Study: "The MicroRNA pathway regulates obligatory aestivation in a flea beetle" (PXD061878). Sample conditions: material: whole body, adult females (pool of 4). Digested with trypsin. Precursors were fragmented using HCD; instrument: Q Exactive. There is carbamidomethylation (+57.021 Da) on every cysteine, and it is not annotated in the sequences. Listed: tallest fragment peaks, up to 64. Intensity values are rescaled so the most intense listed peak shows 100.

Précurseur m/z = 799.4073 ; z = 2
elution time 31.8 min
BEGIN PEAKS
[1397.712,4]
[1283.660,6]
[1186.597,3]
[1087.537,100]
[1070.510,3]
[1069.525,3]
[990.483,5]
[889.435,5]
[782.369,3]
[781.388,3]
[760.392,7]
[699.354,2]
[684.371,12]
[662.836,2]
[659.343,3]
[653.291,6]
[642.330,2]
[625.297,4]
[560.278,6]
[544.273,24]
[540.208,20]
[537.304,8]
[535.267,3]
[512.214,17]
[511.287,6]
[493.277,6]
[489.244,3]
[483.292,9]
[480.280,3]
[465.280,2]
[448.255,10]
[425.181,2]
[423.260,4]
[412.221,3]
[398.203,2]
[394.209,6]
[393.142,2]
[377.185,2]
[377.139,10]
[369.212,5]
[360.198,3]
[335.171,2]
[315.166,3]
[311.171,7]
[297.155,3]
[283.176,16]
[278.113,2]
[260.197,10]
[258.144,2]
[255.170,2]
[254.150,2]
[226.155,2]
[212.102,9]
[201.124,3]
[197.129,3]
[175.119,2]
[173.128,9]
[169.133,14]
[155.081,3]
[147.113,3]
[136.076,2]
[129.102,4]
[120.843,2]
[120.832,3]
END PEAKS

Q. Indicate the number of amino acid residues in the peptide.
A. Its length is 16 residues.

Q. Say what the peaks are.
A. 175.119 -> y(1), 360.198 -> y(3), 489.244 -> y(4), 560.278 -> y(5), 659.343 -> y(6), 760.392 -> y(7), 889.435 -> y(8), 990.483 -> y(9), 1087.537 -> y(10), 544.273 -> y(10)++, 1186.597 -> y(11), 1283.660 -> y(12), 642.330 -> y(12)++, 1397.712 -> y(14), 699.354 -> y(14)++, 201.124 -> b(2), 258.144 -> b(3), 315.166 -> b(4), 412.221 -> b(5), 511.287 -> b(6), 1069.525 -> y(10)-H2O, 1070.510 -> y(10)-NH3, 535.267 -> y(10)-H2O++, 297.155 -> b(4)-H2O, 394.209 -> b(5)-H2O, 493.277 -> b(6)-H2O, 173.128 -> a(2), 483.292 -> a(6), 155.081 -> internal GP, 169.133 -> internal PV-CO, 197.129 -> internal PV, 212.102 -> internal GGP, 254.150 -> internal GPV, 311.171 -> internal GGPV

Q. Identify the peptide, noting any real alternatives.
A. SLGGPVPTETVAENAR (confidence 90%)

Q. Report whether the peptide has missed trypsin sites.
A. None.

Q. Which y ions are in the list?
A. y1, y3, y4, y5, y6, y7, y8, y9, y10, y11, y12 and y14.